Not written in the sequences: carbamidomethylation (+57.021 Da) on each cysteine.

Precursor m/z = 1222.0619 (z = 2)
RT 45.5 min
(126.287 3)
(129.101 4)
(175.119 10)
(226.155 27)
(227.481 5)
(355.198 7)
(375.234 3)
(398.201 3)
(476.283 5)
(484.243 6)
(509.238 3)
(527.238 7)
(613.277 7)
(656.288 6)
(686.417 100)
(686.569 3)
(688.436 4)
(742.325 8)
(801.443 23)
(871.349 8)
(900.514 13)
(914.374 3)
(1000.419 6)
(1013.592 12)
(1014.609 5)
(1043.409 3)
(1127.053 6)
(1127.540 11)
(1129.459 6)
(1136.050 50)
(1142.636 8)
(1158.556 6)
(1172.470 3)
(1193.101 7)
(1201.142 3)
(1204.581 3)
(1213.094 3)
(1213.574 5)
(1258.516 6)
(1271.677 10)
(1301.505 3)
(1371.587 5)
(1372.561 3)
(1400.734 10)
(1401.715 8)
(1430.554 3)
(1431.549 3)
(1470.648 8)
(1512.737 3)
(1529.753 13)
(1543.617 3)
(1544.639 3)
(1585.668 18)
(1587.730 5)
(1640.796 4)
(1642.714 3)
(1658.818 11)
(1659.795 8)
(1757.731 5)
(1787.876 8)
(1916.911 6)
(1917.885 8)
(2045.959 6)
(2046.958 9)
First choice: GDPKEEEEEEEELVDPLTTVR
How sure: 99%
Theoretical neutral mass: 2442.1286 Da | Precursor error: -7.9 ppm | Bond coverage: 16 of 20 | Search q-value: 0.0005 | Organism: Bos taurus | Neutral mass: 2442.109 Da | Specificity: one end was not made by the enzyme
Fragment assignments: 175.119 (y1) | 226.155 (internal PK) | 355.198 (internal PKE) | 375.234 (y3) | 398.201 (b4) | 476.283 (y4) | 484.243 (internal PKEE) | 509.238 (b5-H2O) | 527.238 (b5) | 656.288 (b6) | 686.417 (y6) | 742.325 (internal PKEEEE) | 801.443 (y7) | 900.514 (y8) | 914.374 (b8) | 1013.592 (y9) | 1043.409 (b9) | 1127.053 (y19-H2O++) | 1127.540 (y19-NH3++) | 1136.050 (y19++) | 1142.636 (y10) | 1172.470 (b10) | 1213.574 (parent-NH3++) | 1271.677 (y11) | 1301.505 (b11) | 1400.734 (y12) | 1430.554 (b12) | 1431.549 (b12 13C) | 1512.737 (y13-NH3) | 1529.753 (y13) | 1543.617 (b13) | 1640.796 (y14-H2O) | 1642.714 (b14) | 1658.818 (y14) | 1757.731 (b15) | 1787.876 (y15) | 1916.911 (y16) | 2045.959 (y17) | 2046.958 (y17 13C)

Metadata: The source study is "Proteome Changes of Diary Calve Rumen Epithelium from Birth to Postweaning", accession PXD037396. The sample was obtained from Bos taurus. Proteolytic enzyme: trypsin. Instrument: Q Exactive HF, HCD.